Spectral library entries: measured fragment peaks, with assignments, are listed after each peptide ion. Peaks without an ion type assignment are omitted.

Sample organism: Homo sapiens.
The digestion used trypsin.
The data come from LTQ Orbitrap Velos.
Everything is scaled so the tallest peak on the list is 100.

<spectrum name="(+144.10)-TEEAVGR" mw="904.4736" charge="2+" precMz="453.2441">
<mz_array>102.055 112.087 145.108 157.108 158.093 175.119 218.162 228.133 231.098 241.083 246.157 259.093 375.201 385.220 402.246 476.248 486.232 504.244 513.279 514.260 531.289 642.321 643.309 660.331</mz_array>
<intensity_array>4 19 20 5 30 100 37 7 42 6 20 11 15 11 34 14 4 66 5 6 35 8 5 32</intensity_array>
<ion>"immonium E" "immonium R-NH3" "whole tag" "y1-H2O" "y1-NH3" "y1" "a1" "internal AVG" "internal EE-CO" "internal EE-H2O" "b1" "internal EE" "b2" "y4-NH3" "y4" "a3" "b3-H2O" "b3" "y5-H2O" "y5-NH3" "y5" "y6-H2O" "y6-NH3" "y6"</ion>
</spectrum>
Est. probability: 85%

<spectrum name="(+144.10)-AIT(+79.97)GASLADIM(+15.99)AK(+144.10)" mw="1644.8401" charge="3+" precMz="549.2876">
<mz_array>145.109 173.128 185.128 187.071 201.123 216.146 223.148 229.118 255.148 261.127 279.690 291.215 300.156 301.236 311.689 329.230 362.252 387.187 412.267 469.289 491.276 509.287 540.326 558.375 567.265 622.371 627.358 638.303 673.401 707.325 725.335 737.399 740.443 744.437 808.436 811.480 820.408 926.506 1024.482</mz_array>
<intensity_array>12 9 3 3 24 9 18 4 10 3 9 71 10 3 10 15 100 4 38 27 3 73 36 20 5 13 31 23 26 55 14 15 9 14 8 7 12 24 6</intensity_array>
<ion>"whole tag" "internal SL-CO" "internal LA" "internal AD" "internal SL" "b1" "y3-CH4SO++" "internal DI" "y3++" "internal IM(+15.99)" "y4-CH4SO++" "y1" "internal LAD" "a2" "y4++" "b2" "y2" "internal SLAD" "b3-H3PO4" "b4-H3PO4" "y3-H2O" "y3" "b5-H3PO4" "y4-CH4SO" "b4" "y4" "b6-H3PO4" "b5" "y5-CH4SO" "b6-H2O" "b6" "y5" "b7-H3PO4" "y6-CH4SO" "y6" "b8-H3PO4" "b7-H2O" "b9-H3PO4" "b9"</ion>
</spectrum>
Est. probability: 99%

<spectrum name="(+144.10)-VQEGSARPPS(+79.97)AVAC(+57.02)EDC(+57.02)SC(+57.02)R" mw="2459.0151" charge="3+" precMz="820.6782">
<mz_array>145.108 175.119 216.183 244.178 318.123 372.236 422.183 436.740 473.286 485.266 501.282 558.300 565.188 568.303 582.213 603.822 627.323 645.332 653.356 688.874 697.240 698.363 702.350 716.370 745.798 788.022 826.284 833.414 855.444 872.471 890.925 902.883 986.316 995.910 1057.350 1059.942 1156.426 1227.455 1296.480 1490.588</mz_array>
<intensity_array>23 7 12 17 3 8 2 11 3 4 13 3 2 19 37 9 2 4 6 5 8 3 2 3 6 100 4 2 6 7 6 3 4 5 3 7 2 5 2 2</intensity_array>
<ion>"whole tag" "y1" "a1" "b1" "y2-NH3" "b2" "y3" "b7++" "a3" "b8++" "b3" "b4" "y4-NH3" "b10-H3PO4++" "y4" "b11-H3PO4++" "b5-H2O" "b5" "b12-H3PO4++" "b13-H3PO4++" "y5" "b6-H2O" "b12++" "b6" "y13-H3PO4++" "precursor-H3PO4+++" "y6" "b15-H3PO4++" "b7-NH3" "b7" "b16-H3PO4++" "y16-H3PO4++" "y7" "y18-H3PO4++" "y8" "y19-H3PO4++" "y9" "y10" "y11-H3PO4" "y13-H3PO4"</ion>
</spectrum>
Est. probability: 99%

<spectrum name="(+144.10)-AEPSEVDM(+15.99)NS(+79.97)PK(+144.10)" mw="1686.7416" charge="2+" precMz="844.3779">
<mz_array>145.108 157.097 167.081 185.092 188.151 199.071 216.146 217.082 291.214 296.124 314.134 317.193 345.189 370.256 388.267 413.202 442.241 457.288 501.276 511.262 528.229 529.276 571.332 630.320 640.306 658.316 757.384 854.399 872.411</mz_array>
<intensity_array>33 3 5 4 25 4 39 6 36 8 9 25 37 6 100 3 7 18 2 5 5 5 11 5 6 17 4 2 6</intensity_array>
<ion>"whole tag" "internal PS-CO" "internal PS-H2O" "internal PS" "a1" "internal SE-H2O" "b1" "internal SE" "y1" "internal EPS-H2O" "internal EPS" "a2" "b2" "y2-H2O" "y2" "internal PSEV" "b3" "y3-H3PO4" "a4" "b4-H2O" "internal PSEVD" "b4" "y4-H3PO4" "a5" "b5-H2O" "b5" "b6" "b7-H2O" "b7"</ion>
</spectrum>
Est. probability: 99%